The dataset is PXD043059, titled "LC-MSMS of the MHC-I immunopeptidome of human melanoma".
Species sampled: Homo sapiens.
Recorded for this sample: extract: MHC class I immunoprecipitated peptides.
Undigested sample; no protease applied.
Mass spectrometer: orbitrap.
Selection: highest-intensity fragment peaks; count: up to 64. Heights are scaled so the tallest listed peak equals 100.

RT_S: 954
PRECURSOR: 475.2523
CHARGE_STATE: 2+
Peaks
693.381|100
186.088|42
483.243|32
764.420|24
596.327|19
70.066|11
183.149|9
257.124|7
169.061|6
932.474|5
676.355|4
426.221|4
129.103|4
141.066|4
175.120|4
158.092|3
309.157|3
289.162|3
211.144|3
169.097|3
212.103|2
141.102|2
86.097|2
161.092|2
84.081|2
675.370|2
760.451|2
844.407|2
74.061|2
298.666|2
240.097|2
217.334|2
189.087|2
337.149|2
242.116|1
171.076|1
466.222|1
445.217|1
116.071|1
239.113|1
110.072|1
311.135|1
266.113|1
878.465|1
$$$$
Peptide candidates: {"ANAPIGHNR": "confident, 99%"}
Theoretical neutral mass: 948.4890 Da | Precursor mass error: +1.1 ppm | Explained intensity: 87% | Cleavages seen: 8 of 8 | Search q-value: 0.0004 | Protein match: Tyrosinase (TYR, P14679) | Species: Homo sapiens
Peak assignments: 693.381 y6+; 186.088 b2+; 483.243 y4+; 764.420 y7+; 596.327 y5+; 70.066 P immonium; 183.149 int PI-CO; 257.124 b3+; 169.061 b2-NH3+; 676.355 y6-NH3+; 426.221 y3+; 175.120 y1+; 158.092 a2+; 289.162 y2+; 211.144 int PI; 169.097 int AP; 141.102 int AP-CO; 86.097 L/I immonium; 298.666 y5++; 240.097 b3-NH3+; 337.149 b4-NH3+; 466.222 y4-NH3+; 239.113 b3-H2O+; 110.072 H immonium; 878.465 y8+